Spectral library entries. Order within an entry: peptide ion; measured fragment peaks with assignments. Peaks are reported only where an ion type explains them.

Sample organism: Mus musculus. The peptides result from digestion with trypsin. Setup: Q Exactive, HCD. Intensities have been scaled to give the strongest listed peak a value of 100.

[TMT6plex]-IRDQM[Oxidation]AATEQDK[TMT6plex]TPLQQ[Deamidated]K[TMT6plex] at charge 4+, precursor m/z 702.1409
230.170 100 cleaved tag
250.181 7 b2^2
307.695 31 b3^2
371.724 7 b4^2
376.276 47 y1
436.728 7 b5-NH3^2
505.318 29 y2
597.355 10 b3-NH3
614.383 13 b3
616.349 9 y3-NH3
633.377 24 y3
651.413 26 y7^2
686.140 45 prec-CH4SO^4
686.391 69 prec-CH4SO^4 iso1
686.641 54 prec-CH4SO^4 iso2
697.887 6 prec-NH3^4
725.413 10 b4-NH3
746.467 8 y4
772.957 6 y9^2
837.478 6 y10^2
843.513 47 y5
Certainty: firm, 99%